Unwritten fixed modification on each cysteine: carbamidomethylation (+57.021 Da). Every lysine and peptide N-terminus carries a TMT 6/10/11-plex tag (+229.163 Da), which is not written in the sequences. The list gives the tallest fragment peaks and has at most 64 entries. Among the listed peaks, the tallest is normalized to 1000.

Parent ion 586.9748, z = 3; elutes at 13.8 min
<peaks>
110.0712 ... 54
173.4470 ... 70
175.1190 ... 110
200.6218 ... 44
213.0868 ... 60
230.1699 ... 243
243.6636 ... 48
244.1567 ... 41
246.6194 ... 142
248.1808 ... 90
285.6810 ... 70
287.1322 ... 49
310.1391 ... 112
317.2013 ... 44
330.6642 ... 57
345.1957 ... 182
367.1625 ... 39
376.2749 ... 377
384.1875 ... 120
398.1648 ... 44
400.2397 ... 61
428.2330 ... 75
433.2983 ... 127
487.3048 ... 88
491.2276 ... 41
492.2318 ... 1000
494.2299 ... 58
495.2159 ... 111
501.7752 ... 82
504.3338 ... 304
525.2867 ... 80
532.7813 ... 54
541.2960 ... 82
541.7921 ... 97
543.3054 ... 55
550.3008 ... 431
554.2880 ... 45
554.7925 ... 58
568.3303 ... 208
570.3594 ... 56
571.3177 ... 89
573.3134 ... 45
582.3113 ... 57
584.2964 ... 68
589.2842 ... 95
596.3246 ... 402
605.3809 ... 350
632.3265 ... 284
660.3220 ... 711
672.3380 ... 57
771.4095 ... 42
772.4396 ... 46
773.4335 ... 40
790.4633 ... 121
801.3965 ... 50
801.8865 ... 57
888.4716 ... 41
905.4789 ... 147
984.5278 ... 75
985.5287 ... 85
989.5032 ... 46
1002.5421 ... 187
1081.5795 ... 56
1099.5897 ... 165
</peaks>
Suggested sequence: DM[+15.9949]PAPPDGQTQK 99%
Mods: oxidation on M2 | Matched intensity: 73% | Residues whose order the peaks leave open: P6-D7, G8-Q9
Matched peaks: b2 = 492.2318, b4 = 660.3220, y8²⁺ = 550.3008, b4-CH4SO = 596.3246, y1 = 376.2749, y3 = 605.3809, y2 = 504.3338, a4 = 632.3265, cleaved tag = 230.1699, y7 = 1002.5421, b1 = 345.1957, y8 = 1099.5897, y5 = 790.4633, internal-PPD = 310.1391, internal-PPDGQ = 495.2159, y8-NH3²⁺ = 541.7921, b3 = 589.2842, y2-NH3 = 487.3048, y7-H2O iso1 = 985.5287, y7²⁺ = 501.7752, y8-H2O²⁺ = 541.2960, b3-CH4SO = 525.2867, b2-CH4SO = 428.2330, y7-H2O = 984.5278, internal-PD = 213.0868, y8-H2O = 1081.5795, internal-GQT = 287.1322, a1 = 317.2013, internal-PDGQ = 398.1648, y2-NH3²⁺ = 244.1567, y5-NH3 = 773.4335, internal-PPDG = 367.1625

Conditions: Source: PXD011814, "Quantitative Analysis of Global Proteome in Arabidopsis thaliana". The sample material stems from Arabidopsis thaliana. The sample: material: seedling. Enzyme used for proteolysis: trypsin. Recorded with HCD fragmentation (instrument: Q Exactive).